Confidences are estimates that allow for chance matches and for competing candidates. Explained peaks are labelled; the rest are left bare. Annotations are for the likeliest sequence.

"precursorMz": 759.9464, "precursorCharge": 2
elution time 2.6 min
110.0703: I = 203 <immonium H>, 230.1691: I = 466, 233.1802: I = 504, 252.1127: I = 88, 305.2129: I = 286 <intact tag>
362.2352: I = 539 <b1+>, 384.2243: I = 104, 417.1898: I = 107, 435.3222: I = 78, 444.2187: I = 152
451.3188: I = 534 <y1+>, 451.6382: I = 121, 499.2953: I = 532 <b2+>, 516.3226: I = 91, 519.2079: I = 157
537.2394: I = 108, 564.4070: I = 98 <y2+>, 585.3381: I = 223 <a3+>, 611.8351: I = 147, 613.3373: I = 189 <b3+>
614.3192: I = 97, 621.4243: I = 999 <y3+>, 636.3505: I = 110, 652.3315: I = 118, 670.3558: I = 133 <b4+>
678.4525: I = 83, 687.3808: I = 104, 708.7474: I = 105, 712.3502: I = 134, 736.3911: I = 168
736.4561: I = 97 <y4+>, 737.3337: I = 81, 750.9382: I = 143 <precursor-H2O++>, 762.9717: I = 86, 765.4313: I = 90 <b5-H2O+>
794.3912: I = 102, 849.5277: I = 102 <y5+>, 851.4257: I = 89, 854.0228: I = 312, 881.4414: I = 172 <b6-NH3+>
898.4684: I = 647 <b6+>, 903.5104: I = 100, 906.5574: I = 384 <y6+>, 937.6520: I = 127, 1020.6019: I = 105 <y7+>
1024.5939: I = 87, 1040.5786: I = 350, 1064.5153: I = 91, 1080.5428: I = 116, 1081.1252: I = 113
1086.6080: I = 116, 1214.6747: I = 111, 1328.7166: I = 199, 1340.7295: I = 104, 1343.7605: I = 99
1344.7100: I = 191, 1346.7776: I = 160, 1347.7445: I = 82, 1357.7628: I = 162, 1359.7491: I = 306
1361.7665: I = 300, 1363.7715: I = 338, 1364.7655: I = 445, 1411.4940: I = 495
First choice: (tmtpro)-GHNGLDGLK(tmtpro) (99%)
Mods: a TMTpro tag on the N-terminus and a TMTpro tag on K9; Monoisotopic mass: 1517.8811 Da; Error: -1.9 ppm; Backbone bonds with an ion: 8 of 8; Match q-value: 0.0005; Source protein: Collagen alpha-2(I) chain (COL1A2, P08123)

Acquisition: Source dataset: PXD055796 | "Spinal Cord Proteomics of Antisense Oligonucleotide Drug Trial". Organism of origin: Homo sapiens. Protein digestion was performed with trypsin. MS instrument: Orbitrap Astral | fragmentation: HCD.